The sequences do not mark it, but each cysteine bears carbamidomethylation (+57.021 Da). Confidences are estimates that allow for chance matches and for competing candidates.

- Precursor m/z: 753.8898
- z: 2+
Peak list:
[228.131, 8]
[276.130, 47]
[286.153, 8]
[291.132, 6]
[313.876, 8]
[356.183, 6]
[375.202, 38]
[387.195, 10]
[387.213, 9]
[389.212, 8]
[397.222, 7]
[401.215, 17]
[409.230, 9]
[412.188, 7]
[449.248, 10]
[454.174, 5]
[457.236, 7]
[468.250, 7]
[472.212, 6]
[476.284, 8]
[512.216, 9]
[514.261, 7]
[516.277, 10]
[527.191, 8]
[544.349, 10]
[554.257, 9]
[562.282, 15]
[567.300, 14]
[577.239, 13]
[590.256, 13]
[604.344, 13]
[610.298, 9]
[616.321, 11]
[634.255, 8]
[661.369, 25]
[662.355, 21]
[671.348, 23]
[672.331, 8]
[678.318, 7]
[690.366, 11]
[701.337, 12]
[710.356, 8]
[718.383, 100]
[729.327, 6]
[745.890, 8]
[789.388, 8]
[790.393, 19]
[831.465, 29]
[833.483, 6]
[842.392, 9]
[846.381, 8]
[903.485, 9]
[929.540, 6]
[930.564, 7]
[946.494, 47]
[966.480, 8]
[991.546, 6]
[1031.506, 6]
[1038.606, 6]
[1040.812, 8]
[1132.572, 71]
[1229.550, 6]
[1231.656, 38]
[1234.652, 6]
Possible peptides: {"FQVWDLGGQTSIR": "confident"}
Mass error: +1.6 ppm
Backbone bonds with an ion: 8 of 12
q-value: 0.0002
Protein match: ADP-ribosylation factor-like protein 1 (ARL1, P40616)
Protein positions: 63-75
Measured neutral mass: 1505.765 Da
Annotated peaks: 476.284 = y4, 604.344 = y5, 661.369 = y6, 718.383 = y7, 831.465 = y8, 946.494 = y9, 1132.572 = y10, 1231.656 = y11, 616.321 = y11 2+, 276.130 = b2, 375.202 = b3, 789.388 = b6, 1031.506 = b9, 671.348 = y12-H2O 2+, 286.153 = int VW

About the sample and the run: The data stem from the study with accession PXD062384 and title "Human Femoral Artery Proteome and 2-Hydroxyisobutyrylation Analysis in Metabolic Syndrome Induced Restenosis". Sample source (organism): Homo sapiens. The enzyme used for digestion was trypsin. Acquired on timsTOF Pro. Peaks come from MaxQuant's processed lists, in which most multiply charged fragments are given as 1+.